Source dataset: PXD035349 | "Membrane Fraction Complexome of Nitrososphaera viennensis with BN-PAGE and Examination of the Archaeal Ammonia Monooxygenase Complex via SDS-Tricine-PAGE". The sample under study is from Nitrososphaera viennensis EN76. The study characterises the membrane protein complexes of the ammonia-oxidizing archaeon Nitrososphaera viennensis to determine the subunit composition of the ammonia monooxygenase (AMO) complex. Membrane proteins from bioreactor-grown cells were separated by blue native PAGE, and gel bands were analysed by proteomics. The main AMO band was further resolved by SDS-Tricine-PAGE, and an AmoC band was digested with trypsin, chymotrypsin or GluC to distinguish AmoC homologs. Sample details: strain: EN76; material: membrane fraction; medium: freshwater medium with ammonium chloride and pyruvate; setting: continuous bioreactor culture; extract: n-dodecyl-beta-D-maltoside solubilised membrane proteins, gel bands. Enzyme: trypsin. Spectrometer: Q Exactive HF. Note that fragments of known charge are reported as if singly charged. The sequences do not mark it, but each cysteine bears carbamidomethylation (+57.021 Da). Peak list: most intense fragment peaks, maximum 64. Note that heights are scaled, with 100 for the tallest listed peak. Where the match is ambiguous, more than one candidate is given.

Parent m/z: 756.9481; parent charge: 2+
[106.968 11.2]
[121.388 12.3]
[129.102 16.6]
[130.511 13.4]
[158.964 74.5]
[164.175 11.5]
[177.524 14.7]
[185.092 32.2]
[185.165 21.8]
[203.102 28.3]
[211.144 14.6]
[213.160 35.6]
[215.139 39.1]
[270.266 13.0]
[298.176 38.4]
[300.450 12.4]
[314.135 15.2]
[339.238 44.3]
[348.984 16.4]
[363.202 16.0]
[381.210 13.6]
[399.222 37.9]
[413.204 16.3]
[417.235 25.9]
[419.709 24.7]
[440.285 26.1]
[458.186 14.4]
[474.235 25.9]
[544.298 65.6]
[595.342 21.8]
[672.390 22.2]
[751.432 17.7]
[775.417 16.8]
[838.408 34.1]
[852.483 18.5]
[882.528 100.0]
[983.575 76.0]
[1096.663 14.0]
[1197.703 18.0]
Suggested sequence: TTLTLTPLKPTDVL
Confidence: 0.99
Alternatives: none found
Molecular formula: C69H121N15O22 | Calculated monoisotopic mass: 1511.8811 Da | Mass error: +0.4 ppm | Explained intensity: 61% | Bonds covered: 7 of 13 | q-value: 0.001 | Precursor neutral mass: 1511.882 Da
Fragment assignments:
882.53	y(8)
983.58	y(9)
544.30	y(5)
339.24	int. PLK
215.14	int. TL
298.18	b(3)-H2O
399.22	b(4)-H2O
213.16	y(2)-H2O
185.09	b(2)-H2O
203.10	b(2)
440.29	int. TPLK
417.24	b(4)
672.39	y(6)
1197.70	y(11)
413.20	int. PTDV
314.14	int. PTD
211.14	int. PL
1096.66	y(10)